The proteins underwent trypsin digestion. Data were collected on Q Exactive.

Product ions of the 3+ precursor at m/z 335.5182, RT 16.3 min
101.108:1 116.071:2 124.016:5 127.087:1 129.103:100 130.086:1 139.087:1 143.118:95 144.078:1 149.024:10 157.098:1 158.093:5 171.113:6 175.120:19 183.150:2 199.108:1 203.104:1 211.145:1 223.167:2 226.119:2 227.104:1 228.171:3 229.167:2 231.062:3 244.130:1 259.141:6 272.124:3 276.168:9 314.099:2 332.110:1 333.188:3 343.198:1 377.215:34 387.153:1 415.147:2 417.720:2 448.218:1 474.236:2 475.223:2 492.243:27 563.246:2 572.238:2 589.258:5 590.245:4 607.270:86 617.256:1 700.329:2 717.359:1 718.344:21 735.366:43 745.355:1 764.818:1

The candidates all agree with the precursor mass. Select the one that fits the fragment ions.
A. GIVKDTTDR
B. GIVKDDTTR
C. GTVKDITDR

Option B. Count of matched b and y ions: 6 for A, 8 for B and 1 for C.

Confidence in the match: high
Labelled peaks: 101.108: imm K, 143.118: a2, 158.093: y1-NH3, 171.113: b2, 175.120: y1, 203.104: internal-TT, 228.171: internal-VK, 231.062: internal-DD, 244.130: internal-KD, 259.141: y2-NH3, 276.168: y2, 314.099: internal-DDT-H2O, 332.110: internal-DDT, 343.198: internal-VKD, 377.215: y3, 417.720: y7 2+, 474.236: y4-H2O, 492.243: y4, 589.258: y5-H2O, 590.245: y5-NH3, 607.270: y5, 717.359: y6-H2O, 718.344: y6-NH3, 735.366: y6